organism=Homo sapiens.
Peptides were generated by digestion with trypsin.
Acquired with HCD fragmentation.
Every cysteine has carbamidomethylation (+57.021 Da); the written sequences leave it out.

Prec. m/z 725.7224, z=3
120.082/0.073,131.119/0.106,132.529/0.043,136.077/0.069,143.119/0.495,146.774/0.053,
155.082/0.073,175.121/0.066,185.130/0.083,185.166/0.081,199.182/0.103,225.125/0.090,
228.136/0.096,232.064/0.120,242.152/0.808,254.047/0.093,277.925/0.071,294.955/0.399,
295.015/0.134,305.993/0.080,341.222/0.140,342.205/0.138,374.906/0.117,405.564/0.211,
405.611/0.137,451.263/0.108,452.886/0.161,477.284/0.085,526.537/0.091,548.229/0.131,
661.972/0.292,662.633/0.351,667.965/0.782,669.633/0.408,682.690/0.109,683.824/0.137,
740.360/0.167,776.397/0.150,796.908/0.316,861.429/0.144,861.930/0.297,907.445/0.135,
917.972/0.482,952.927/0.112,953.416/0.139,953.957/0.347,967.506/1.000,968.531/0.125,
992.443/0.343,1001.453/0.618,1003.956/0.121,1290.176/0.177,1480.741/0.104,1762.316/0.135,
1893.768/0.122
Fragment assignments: y1 +R (175.121), y7 (776.397), y8 +M (907.445), y12²⁺ (683.824), y13²⁺ +L (740.360), y14²⁺ +L (796.908), y15²⁺ +E (861.429), y16²⁺ +L (917.972), y17²⁺ +V (967.506), b2 +IQ (242.152), b3 +V (341.222), b2-NH3 (225.125), internal-VLE (342.205)
Proposed peptide: IQVLELLDESKMSQSEVAR
Confidence in the match: firm
Runners-up: none found
Modifications: none
Chemical formula: C92H159N25O33S
Theoretical neutral mass: 2174.1253 Da
Precursor error: +9.2 ppm
Bonds covered: 9 of 18
Measured neutral mass: 2174.145 Da
Stretches of unproven order: I1-Q2, D8-K11, S13-A18